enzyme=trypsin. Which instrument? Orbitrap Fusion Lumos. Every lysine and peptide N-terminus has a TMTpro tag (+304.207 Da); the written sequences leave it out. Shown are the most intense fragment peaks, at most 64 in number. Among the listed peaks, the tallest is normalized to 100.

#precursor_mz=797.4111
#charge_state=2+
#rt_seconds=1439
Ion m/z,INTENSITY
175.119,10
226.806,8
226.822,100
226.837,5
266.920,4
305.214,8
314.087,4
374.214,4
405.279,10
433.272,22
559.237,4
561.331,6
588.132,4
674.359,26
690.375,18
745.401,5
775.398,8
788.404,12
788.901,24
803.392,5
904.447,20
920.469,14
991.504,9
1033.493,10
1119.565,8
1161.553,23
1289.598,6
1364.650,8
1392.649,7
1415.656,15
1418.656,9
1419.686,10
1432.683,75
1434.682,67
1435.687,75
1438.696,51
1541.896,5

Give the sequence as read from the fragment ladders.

Since the precursor at m/z 797.4111 has charge 2+, its neutral mass is 1592.808 Da.

y ions in order from the C-terminus, measured from water plus a proton (19.018):
y1 175.119: +156.101 = R
y3 374.214: +199.095 = possibly A + Q (order not shown)
y 674.359: +300.145 = unidentified residues
y 803.392: +129.033 = E
y 904.447: +101.055 = T
y 1033.493: +129.046 = E
y 1161.553: +128.060 = Q
The whole peptide (MH+) lies 432.26 above the last y ion, matching Q with the terminal +304.21

b series from the N-terminal end, starting value H+ (1.007):
b1 433.272: +432.265 = Q with the terminal +304.21
b2 561.331: +128.059 = Q
b3 690.375: +129.044 = E
b5 920.469: +230.094 = possibly E + T, or M + V (order not shown)
b6 991.504: +71.035 = A
b7 1119.565: +128.061 = Q

The complement of y 374.214 lies 101.04 from b 1119.565: T

Partial sequence: QQETEAQT<199.095>R.

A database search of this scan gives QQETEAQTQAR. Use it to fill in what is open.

199.095: QA, 199.096 by calculation
Calculated mass 1592.808 Da; observed 1592.808 Da.

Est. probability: 99%
Fragment annotation:
175.119: y1
374.214: y3
674.359: y6
803.392: y7
904.447: y8
1033.493: y9
1161.553: y10
433.272: b1
561.331: b2
690.375: b3
920.469: b5
991.504: b6
1119.565: b7
1419.686: b10
405.279: a1
788.404: p-H2O²⁺
788.901: p-NH3²⁺
305.214: whole tag